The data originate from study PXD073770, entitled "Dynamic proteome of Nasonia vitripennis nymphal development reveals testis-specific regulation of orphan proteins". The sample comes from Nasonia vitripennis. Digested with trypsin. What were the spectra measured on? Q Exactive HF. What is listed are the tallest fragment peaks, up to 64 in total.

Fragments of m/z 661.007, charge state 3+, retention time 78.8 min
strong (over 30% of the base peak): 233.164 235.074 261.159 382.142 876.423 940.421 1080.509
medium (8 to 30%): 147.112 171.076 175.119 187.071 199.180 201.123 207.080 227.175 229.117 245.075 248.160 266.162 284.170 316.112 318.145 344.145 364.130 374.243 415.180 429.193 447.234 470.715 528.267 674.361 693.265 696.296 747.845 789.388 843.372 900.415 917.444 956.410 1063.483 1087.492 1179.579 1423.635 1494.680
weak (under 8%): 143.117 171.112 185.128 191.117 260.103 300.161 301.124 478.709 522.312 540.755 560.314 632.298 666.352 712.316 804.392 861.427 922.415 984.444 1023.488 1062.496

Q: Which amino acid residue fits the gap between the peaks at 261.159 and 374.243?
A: With a residue mass of 113.084, leucine or isoleucine (L/I) matches the gap of 113.084.

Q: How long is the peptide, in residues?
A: 16 residues.

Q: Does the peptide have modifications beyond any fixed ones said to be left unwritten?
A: Negative.

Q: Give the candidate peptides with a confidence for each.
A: LFLLADEVYQDNIYHK
Certainty: very high

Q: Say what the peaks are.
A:
233.164,a2
261.159,b2
1080.509,y8
199.180,int LL-CO
917.444,y7
447.234,y3
789.388,y6
316.112,int ADE
227.175,int LL
374.243,b3
1179.579,y9
147.112,y1
284.170,y2
245.075,int DE
674.361,y5
900.415,y7-NH3
1494.680,y12
747.845,y12(2+)
201.123,int EV-CO
187.071,int AD
415.180,int ADEV
344.145,int DEV
1423.635,y11
266.162,y2-H2O
1063.483,y8-NH3
229.117,int EV
804.392,y13(2+)
185.128,int LA
540.755,y8(2+)
560.314,y4
1062.496,y8-H2O
Another precursor seems to contribute: M[Oxidation]SFPFWM[Oxidation]DTK (2+, m/z 661.28): b2 235.074, y2 248.160, b3 382.142, y5 696.296, y6 843.372, y7 940.421, y8 1087.492